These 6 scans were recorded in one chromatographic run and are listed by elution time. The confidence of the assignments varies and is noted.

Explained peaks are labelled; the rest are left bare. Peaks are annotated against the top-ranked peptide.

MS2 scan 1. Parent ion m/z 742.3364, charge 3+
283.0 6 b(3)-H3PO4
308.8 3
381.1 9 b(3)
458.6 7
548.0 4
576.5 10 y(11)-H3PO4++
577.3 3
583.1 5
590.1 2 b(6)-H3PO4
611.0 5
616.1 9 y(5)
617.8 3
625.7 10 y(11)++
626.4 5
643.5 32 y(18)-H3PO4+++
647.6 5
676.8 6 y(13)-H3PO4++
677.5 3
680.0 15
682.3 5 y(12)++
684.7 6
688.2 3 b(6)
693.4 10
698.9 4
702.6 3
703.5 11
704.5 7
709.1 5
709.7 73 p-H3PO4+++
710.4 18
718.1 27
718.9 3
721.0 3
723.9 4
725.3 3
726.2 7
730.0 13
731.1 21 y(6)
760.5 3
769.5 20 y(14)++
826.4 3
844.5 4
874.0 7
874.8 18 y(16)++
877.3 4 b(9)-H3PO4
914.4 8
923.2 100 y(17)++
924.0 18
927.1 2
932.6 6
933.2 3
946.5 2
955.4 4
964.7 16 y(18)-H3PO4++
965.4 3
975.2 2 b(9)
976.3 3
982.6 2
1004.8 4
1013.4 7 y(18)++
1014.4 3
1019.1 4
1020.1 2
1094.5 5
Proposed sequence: AQT[Phospho]PPISSLPAS[Phospho]PSDEVGRR (95%); else AQT[Phospho]PPISSLPASPS[Phospho]DEVGRR (5%)

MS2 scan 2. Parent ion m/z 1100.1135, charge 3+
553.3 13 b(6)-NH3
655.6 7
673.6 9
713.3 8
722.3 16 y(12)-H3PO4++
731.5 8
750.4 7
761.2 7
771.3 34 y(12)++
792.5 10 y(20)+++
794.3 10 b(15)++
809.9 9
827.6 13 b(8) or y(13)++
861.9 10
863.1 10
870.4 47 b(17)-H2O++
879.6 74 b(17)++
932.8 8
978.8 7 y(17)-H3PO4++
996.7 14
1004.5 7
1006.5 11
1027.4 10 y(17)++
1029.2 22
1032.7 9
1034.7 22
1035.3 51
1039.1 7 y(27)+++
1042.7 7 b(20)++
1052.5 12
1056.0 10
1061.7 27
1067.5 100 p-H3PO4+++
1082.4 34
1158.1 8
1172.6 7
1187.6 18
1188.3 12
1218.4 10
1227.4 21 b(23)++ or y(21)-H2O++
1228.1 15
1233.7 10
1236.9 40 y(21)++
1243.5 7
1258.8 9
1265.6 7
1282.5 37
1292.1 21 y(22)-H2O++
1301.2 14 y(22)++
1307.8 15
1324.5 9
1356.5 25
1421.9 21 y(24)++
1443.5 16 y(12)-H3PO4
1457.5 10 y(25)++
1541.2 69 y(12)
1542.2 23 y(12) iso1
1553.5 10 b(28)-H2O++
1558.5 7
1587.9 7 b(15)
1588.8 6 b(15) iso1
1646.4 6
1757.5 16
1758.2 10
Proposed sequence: LASNALQEPSSFRADGIPNDS[Phospho]SDS[Phospho]EMEDR (35%); else LASNALQEPSSFRADGIPNDSS[Phospho]DS[Phospho]EMEDR (30%); else LASNALQEPSSFRADGIPNDS[Phospho]S[Phospho]DSEMEDR (25%)

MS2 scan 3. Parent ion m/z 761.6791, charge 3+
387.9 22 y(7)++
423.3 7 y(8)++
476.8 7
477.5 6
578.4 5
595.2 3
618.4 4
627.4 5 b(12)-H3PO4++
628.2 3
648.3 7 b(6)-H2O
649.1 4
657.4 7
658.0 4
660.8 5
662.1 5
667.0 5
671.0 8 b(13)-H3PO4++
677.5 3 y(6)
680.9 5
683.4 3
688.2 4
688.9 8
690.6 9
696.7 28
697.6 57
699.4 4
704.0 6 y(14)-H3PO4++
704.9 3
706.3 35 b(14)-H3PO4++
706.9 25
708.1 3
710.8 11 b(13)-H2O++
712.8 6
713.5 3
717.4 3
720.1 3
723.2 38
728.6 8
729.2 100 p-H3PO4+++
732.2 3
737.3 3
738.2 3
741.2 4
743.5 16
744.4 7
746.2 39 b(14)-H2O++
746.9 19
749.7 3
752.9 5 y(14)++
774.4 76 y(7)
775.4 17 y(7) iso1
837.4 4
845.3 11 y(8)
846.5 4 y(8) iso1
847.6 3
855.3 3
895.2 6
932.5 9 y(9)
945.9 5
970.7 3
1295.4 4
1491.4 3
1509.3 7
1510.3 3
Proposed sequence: T[Phospho]GLSARLSNGS[Phospho]FSAPSLTNSR (25%); else TGLS[Phospho]ARLSNGS[Phospho]FSAPSLTNSR (20%); else T[Phospho]GLS[Phospho]ARLSNGSFSAPSLTNSR (20%); else TGLSARLS[Phospho]NGS[Phospho]FSAPSLTNSR (10%); else another sequence or form (25%)

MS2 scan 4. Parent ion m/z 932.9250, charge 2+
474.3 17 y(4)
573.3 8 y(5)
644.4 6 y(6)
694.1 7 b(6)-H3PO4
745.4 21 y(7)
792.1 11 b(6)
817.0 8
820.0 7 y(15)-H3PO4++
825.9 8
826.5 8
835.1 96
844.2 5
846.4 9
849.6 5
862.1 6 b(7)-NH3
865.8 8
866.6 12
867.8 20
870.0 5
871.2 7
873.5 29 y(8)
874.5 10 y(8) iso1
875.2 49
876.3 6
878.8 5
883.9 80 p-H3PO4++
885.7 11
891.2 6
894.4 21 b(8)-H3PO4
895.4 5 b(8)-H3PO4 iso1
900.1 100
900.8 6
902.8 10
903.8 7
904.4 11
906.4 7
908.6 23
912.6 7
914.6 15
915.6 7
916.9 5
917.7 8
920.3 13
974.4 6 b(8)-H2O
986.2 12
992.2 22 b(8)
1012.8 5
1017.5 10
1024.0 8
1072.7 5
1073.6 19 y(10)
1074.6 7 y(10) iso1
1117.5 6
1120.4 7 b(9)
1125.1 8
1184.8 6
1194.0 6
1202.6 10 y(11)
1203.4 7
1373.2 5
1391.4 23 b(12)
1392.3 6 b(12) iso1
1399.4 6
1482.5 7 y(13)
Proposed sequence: KSS[Phospho]S[Phospho]LESLQTAVAEVR (35%); else KS[Phospho]S[Phospho]SLESLQTAVAEVR (30%); else KS[Phospho]SS[Phospho]LESLQTAVAEVR (30%)

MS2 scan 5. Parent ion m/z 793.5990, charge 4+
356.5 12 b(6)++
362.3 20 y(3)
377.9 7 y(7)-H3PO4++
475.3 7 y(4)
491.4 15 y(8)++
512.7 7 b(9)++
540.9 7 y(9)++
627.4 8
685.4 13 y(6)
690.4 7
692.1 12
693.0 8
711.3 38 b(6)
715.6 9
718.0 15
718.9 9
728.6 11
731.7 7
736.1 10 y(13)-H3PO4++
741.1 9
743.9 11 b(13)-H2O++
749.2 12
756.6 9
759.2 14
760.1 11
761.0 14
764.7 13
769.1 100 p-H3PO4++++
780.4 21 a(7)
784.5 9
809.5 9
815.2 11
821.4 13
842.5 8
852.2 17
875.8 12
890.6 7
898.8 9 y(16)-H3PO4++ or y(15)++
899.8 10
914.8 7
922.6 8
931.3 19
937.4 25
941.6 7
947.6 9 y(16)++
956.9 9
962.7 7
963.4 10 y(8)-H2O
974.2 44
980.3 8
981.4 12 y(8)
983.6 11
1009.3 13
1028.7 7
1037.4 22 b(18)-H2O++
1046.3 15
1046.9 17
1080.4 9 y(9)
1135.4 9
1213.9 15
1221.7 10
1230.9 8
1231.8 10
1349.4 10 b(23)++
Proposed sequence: GHTQTWPDTSS[Phospho]PEVMQTQVES[Phospho]PLLQSK (65%); else GHTQTWPDTS[Phospho]SPEVMQTQVES[Phospho]PLLQSK (20%); else another sequence or form (15%)

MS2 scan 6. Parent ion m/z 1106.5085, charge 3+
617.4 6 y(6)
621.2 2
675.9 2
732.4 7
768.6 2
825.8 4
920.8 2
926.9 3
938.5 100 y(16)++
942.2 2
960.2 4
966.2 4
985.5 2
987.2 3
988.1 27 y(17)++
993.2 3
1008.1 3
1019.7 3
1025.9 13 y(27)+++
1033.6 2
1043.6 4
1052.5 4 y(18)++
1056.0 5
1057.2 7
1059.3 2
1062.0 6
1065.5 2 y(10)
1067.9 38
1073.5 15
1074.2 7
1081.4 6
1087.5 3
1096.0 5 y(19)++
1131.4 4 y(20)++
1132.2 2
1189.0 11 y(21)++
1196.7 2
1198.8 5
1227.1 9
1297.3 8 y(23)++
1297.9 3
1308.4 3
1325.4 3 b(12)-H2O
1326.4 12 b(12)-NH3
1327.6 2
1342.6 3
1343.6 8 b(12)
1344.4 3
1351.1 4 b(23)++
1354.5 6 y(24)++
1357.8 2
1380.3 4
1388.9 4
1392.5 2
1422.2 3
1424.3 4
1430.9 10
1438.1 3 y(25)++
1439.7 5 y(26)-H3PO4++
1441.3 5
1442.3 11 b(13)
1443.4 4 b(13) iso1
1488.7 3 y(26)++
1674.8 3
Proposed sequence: LEVTS[Phospho]DSEDASEVPEWLREGEYVVVGTNK (85%); else LEVT[Phospho]SDSEDASEVPEWLREGEYVVVGTNK (10%); else LEVTSDS[Phospho]EDASEVPEWLREGEYVVVGTNK (5%)

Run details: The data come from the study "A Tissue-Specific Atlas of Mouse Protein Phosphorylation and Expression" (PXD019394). The specimen is from Mus musculus. Experimental condition: run type: fraction series; material: testis; extract: phosphopeptides, SCX-IMAC enrichment; fraction: 5. Proteolysis was carried out with trypsin. Peptides were fragmented with CID and the spectra were recorded on LTQ Orbitrap. Low-resolution MS/MS; allow 0.5 m/z on fragment masses.